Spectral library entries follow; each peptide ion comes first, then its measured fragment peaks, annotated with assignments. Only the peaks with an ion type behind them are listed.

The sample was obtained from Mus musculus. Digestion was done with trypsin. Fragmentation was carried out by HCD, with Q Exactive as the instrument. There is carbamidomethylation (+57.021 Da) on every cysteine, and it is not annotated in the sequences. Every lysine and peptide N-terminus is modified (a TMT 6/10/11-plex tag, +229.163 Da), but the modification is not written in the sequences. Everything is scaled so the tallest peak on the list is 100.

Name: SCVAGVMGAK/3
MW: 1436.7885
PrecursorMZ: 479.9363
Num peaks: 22
104.053 39 Imm-M
161.074 2 int MG-CO
189.069 6 int MG
230.170 29 intact tag
260.106 2 int CV
289.207 2 a1
317.202 5 b1
376.275 45 y1
447.312 20 y2
449.237 4 a2
477.232 29 b2
504.333 82 y3
548.305 14 a3
576.300 29 b3
619.342 3 a4
635.374 30 y4
647.337 28 b4
676.363 4 a5
704.358 100 b5
775.432 13 a6
791.463 3 y6
803.427 19 b6
Reliability: firm, 99%

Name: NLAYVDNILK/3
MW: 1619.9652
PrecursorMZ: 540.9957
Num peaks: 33
136.076 62 Imm-Y
187.108 2 int VD-CO
200.139 7 int NI-CO
202.082 2 int DN-CO
215.102 8 int VD
228.134 2 int NI
230.077 10 int DN
230.170 32 intact tag
235.144 7 int YV-CO
263.139 3 int YV
316.218 2 a1
329.145 2 int VDN
344.213 20 b1
359.249 1 y1-NH3
376.275 82 y1
378.166 3 int YVD
429.302 8 a2
457.296 34 b2
489.359 100 y2
500.339 7 a3
528.334 83 b3
602.443 6 y3
663.402 9 a4
691.397 59 b4
716.486 4 y4
790.465 8 b5
814.486 3 y5-NH3
831.509 4 y5
905.492 23 b6
991.544 2 a7
1001.522 1 b7-H2O
1002.513 2 b7-NH3
1019.534 12 b7
Reliability: firm, 99%

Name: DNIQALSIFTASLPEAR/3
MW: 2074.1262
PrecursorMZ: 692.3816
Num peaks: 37
101.071 26 Imm-Q
102.055 9 Imm-E
120.081 84 Imm-F
158.092 10 y1-NH3
173.128 26 int LS-CO
175.119 45 y1
183.113 15 int LS-H2O
199.107 10 int PE-CO
201.123 19 int LS
221.128 8 int FT-CO
227.102 21 int PE
229.129 10 y2-NH3
230.170 70 intact tag
231.112 14 int FT-H2O
246.156 64 y2
249.123 12 int FT
298.139 13 int PEA
345.197 9 b1
455.224 39 y4-NH3
459.239 57 b2
472.251 56 y4
544.329 22 a3
572.323 61 b3
672.365 47 y6
700.381 100 b4
743.404 47 y7
771.419 95 b5
844.451 54 y8
856.508 5 a6
884.503 24 b6
953.524 75 b7-H2O
971.535 31 b7
973.512 7 y9-H2O
991.519 47 y9
1066.607 8 b8-H2O
1104.602 6 y10
1191.633 15 y11
Reliability: firm, 99%